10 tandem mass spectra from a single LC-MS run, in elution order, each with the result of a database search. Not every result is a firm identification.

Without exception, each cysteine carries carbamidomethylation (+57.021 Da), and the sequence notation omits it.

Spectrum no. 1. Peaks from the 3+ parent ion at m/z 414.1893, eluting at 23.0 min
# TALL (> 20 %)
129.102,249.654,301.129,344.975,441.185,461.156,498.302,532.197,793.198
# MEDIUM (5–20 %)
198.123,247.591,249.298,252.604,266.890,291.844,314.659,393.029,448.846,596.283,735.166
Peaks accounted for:
596.283: y5
301.129: b2 +YH
461.156: b3 +C
532.197: b4 +A
129.102: y1-H2O
498.302: y5-H3PO4
249.654: y5-H3PO4 2+
Candidates, best first:
#1 YHCAIPGS[Phospho]KK | 0.90
Modified residues: phosphorylation on S8 | Elemental formula: C51H82N15O17PS | Precursor error: -0.9 ppm | Share of listed intensity explained: 56%

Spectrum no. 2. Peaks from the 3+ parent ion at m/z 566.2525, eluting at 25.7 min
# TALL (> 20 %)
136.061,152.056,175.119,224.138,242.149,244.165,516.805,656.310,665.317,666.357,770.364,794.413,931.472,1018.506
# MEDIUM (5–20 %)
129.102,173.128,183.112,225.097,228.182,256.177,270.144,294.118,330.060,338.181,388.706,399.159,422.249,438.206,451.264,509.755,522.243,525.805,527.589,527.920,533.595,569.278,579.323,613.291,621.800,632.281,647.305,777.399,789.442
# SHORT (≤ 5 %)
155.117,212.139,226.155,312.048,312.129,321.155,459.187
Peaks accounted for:
175.119: y1 +R
338.181: y2 +Y
451.264: y3 +I
579.323: y4 +Q
666.357: y5 +S
794.413: y6 +Q
931.472: y7 +H
1018.506: y8 +S
509.755: y8 2+
621.800: y10 2+ +SH
665.317: y11 2+ +S
321.155: y2-NH3
388.706: y6-H2O 2+
569.278: y9-H2O 2+
613.291: y10-NH3 2+
656.310: y11-H2O 2+
270.144: b3-H3PO4
533.595: prec-H3PO4 3+
225.097: int(SH)
242.149: int(QI)
294.118: int(SSH-H2O)
312.129: int(SSH)
399.159: int(SSHS)
Candidates, best first:
#1 S[Phospho]SLSSHSHQSQIYR | 0.50
#2 SS[Phospho]LSSHSHQSQIYR | 0.35
#3 SSLS[Phospho]SHSHQSQIYR | 0.10

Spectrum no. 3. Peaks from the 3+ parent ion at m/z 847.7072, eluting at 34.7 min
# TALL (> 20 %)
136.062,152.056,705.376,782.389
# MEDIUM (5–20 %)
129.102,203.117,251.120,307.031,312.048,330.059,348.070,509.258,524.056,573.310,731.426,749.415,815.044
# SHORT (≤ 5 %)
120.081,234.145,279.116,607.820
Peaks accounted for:
234.145: y2 +SK
509.258: y5 +STS
705.376: y7 +PV
573.310: y11 2+
279.116: b2 +FM
129.102: y1-H2O
607.820: y12-H3PO4 2+
251.120: a2
815.044: prec-H3PO4 3+
120.081: imm(F)
Candidates, best first:
#1 FMEQSRS[Phospho]PSVS[Phospho]PSKQPVSTSSK | 0.50
#2 FMEQS[Phospho]RSPSVS[Phospho]PSKQPVSTSSK | 0.15
#3 FMEQSRSPS[Phospho]VS[Phospho]PSKQPVSTSSK | 0.10

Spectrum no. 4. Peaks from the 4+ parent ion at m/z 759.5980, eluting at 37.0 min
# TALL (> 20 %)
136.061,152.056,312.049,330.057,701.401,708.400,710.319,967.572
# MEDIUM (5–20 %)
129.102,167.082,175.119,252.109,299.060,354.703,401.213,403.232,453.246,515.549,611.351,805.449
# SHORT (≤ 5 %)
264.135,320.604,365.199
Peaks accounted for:
175.119: y1 +R
401.213: y3 +PE
611.351: y5 +PL
708.400: y6 +P
354.703: y6 2+
805.449: y7 +P
403.232: y7 2+
252.109: b2 +HN
365.199: b3 +I
Candidates, best first:
#1 HNIAGTTHSGAEKDVDVSEDS[Phospho]PPPLPER | 0.55
#2 HNIAGTTHSGAEKDVDVS[Phospho]EDSPPPLPER | 0.10
#3 HNIAGTTHS[Phospho]GAEKDVDVSEDSPPPLPER | 0.10
#4 HNIAGTT[Phospho]HSGAEKDVDVSEDSPPPLPER | 0.05

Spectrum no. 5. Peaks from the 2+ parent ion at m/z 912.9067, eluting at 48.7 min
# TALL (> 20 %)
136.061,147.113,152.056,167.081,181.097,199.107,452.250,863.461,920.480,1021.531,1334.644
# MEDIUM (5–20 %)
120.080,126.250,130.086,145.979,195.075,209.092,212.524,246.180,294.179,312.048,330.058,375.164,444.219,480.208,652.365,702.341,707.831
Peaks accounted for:
147.113: y1 +K
294.179: y2 +F
452.250: y4 +GT
652.365: y6 +SL
863.461: y8 +PN
920.480: y9 +G
1021.531: y10 +T
1334.644: y13 +PSE
130.086: y1-NH3
702.341: y14-H3PO4 2+
209.092: b2-H2O
199.107: a2
120.080: imm(F)
Candidates, best first:
#1 EPPS[Phospho]PSETGPNSLGTFK | 0.98
Modified residues: phosphorylation on S4 | Elemental formula: C76H118N19O31P | Precursor error: +0.5 ppm | Share of listed intensity explained: 51%

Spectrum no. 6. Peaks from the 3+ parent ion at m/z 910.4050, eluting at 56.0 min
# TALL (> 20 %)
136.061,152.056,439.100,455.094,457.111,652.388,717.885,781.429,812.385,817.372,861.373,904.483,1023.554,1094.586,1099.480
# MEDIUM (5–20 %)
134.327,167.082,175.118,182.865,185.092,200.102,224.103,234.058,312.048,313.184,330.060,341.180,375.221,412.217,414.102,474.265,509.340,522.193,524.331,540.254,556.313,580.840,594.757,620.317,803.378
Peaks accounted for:
175.118: y1 +R
524.331: y4 +HVL
652.388: y6 +GA
781.429: y7 +E
1023.554: y9 +LE
1094.586: y10 +A
717.885: y14 2+
904.483: y17 2+ +LEM
861.373: b16-H3PO4 2+
341.180: int(PSGV)
412.217: int(PSGVA)
Candidates, best first:
#1 RQES[Phospho]SSS[Phospho]LEMPSGVALEEGAHVLR | 0.15
#2 RQES[Phospho]S[Phospho]SSLEMPSGVALEEGAHVLR | 0.15
#3 RQESSS[Phospho]S[Phospho]LEMPSGVALEEGAHVLR | 0.15
#4 RQES[Phospho]SS[Phospho]SLEMPSGVALEEGAHVLR | 0.15

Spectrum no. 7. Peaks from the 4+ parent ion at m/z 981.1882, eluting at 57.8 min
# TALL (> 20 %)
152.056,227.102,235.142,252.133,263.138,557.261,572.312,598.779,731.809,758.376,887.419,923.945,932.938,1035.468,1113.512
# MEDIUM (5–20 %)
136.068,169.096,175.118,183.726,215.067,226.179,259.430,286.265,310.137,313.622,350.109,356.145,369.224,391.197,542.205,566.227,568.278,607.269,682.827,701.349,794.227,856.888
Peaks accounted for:
175.118: y1 +R
572.312: y5
701.349: y6 +E
758.376: y7 +G
887.419: y8 +E
1113.512: y10 +PE
557.261: y10 2+
731.809: y13 2+ +PAT[Phospho]
263.138: b2 +YV
391.197: b3 +Q
598.779: y11-H3PO4 2+
682.827: y13-H3PO4 2+
568.278: b5-NH3
235.142: a2
169.096: int(PA)
227.102: int(PE)
350.109: int(PAT[Phospho])
356.145: int(PEE)
542.205: int(PEEGE)
Candidates, best first:
#1 YVQPPEMIGPMRPEQFSDEVEPAT[Phospho]PEEGEPATQR | 0.90
Modified residues: phosphorylation on T24 | Elemental formula: C166H254N43O61PS2 | Precursor error: -1.0 ppm | Share of listed intensity explained: 61%

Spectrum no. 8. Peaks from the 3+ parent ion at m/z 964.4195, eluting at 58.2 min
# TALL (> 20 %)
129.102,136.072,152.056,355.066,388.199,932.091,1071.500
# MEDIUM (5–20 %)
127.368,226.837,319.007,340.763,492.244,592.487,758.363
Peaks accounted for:
388.199: b4
758.363: b8
1071.500: b11 +LAE
Candidates, best first:
#1 KMGAPESGLAEYLFDKHTLGDS[Phospho]DNES | 0.20
#2 KMGAPESGLAEYLFDKHTLGDSDNES[Phospho] | 0.15
#3 KMGAPESGLAEYLFDKHT[Phospho]LGDSDNES | 0.15

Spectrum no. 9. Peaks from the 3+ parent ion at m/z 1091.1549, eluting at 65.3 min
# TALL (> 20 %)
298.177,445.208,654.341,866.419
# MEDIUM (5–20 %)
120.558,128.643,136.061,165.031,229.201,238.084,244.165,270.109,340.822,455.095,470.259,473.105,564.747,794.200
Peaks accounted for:
244.165: y2 +PK
470.259: y4 +PE
654.341: y6 +PS
866.419: y8 +PD
298.177: b3 +[Acetyl]-AAL
445.208: b4 +M[Oxidation]
270.109: int(PGD)
Candidates, best first:
#1 [Acetyl]-AALM[Oxidation]TPGTGAPPAPGDFSGEGS[Phospho]QGLPDPSPEPK | 0.20
#2 [Acetyl]-AALM[Oxidation]T[Phospho]PGTGAPPAPGDFSGEGSQGLPDPSPEPK | 0.20
#3 [Acetyl]-AALM[Oxidation]TPGTGAPPAPGDFS[Phospho]GEGSQGLPDPSPEPK | 0.15
#4 [Acetyl]-AALM[Oxidation]TPGT[Phospho]GAPPAPGDFSGEGSQGLPDPSPEPK | 0.05

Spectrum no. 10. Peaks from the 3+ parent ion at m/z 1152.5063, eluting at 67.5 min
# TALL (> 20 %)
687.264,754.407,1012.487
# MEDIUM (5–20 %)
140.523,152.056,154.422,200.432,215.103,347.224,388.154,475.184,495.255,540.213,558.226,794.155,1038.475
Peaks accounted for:
754.407: y7
388.154: b3 +[Acetyl]-MVD
475.184: b4 +S
558.226: b5-H2O
687.264: b6-H2O
215.103: int(VD)
Candidates, best first:
#1 [Acetyl]-MVDSTEYEVASQPEVETSPLGDGAS[Phospho]PGPEQVK | 0.30
#2 [Acetyl]-MVDSTEYEVASQPEVETS[Phospho]PLGDGASPGPEQVK | 0.15

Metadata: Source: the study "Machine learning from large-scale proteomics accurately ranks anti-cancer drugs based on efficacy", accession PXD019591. Species: Homo sapiens. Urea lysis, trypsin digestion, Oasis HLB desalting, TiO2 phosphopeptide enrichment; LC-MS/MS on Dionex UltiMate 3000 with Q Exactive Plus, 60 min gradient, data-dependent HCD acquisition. Conditions of this sample: material: cancer cell line. Digestion: trypsin. Recorded on Q Exactive Plus.